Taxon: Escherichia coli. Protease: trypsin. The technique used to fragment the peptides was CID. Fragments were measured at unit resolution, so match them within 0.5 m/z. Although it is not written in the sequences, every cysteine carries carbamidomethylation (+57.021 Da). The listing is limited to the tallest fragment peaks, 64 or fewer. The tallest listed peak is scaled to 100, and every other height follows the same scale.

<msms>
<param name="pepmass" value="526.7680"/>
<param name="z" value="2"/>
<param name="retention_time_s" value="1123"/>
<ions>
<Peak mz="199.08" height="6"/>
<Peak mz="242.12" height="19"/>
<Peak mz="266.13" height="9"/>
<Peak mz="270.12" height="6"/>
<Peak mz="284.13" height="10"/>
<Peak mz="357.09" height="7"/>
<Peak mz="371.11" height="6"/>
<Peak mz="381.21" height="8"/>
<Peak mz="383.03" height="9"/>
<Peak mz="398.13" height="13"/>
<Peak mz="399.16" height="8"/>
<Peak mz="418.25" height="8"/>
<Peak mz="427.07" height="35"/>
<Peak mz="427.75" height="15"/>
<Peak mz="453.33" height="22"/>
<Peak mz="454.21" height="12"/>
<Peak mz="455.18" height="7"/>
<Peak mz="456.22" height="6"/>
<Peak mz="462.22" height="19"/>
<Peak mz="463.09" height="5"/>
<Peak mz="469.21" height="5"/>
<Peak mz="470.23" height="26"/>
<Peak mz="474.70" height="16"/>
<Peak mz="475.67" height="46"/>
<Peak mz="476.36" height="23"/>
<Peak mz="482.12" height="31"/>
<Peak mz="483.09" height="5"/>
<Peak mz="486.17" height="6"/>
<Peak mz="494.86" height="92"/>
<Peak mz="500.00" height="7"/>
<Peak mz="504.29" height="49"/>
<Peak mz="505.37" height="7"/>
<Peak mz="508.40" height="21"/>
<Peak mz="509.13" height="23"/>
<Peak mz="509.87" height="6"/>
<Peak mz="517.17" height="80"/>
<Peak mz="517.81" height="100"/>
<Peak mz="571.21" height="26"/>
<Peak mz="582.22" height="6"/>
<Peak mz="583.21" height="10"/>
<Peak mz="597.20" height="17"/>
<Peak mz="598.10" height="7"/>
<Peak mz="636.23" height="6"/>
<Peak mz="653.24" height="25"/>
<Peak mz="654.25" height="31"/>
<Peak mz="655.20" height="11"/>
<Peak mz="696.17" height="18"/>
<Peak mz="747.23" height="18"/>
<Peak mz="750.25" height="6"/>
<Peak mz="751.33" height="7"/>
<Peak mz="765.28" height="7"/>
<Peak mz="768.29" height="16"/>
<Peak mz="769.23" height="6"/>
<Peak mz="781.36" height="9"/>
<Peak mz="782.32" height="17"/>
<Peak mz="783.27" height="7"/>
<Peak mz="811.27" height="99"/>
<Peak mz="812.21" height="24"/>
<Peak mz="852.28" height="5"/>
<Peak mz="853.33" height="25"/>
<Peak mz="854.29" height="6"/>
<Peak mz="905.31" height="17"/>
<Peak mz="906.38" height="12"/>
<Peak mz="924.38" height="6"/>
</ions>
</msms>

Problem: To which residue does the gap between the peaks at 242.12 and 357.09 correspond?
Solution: The gap is 114.97, which matches aspartate (D), residue mass 115.03.

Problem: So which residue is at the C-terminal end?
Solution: K = lysine.

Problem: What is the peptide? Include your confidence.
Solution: LKDVDTSM(+15.99)K, 99%

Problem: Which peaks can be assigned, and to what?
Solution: 242.12 [b2]; 357.09 [b3]; 381.21 [y3]; 456.22 [b4]; 470.23 [y8++]; 482.12 [y4]; 483.09 [y4 M+1]; 517.81 [p-H2O++]; 571.21 [b5]; 597.20 [y5]; 598.10 [y5 M+1]; 654.25 [b6-H2O]; 655.20 [b6-H2O M+1]; 696.17 [y6]; 811.27 [y7]; 812.21 [y7 M+1]

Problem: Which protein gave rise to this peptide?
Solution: UDP-N-acetylglucosamine 1-carboxyvinyltransferase (murA, Q8X9J9), residues 47 to 55.

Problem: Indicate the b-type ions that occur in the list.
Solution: b2, b3, b4 and b5.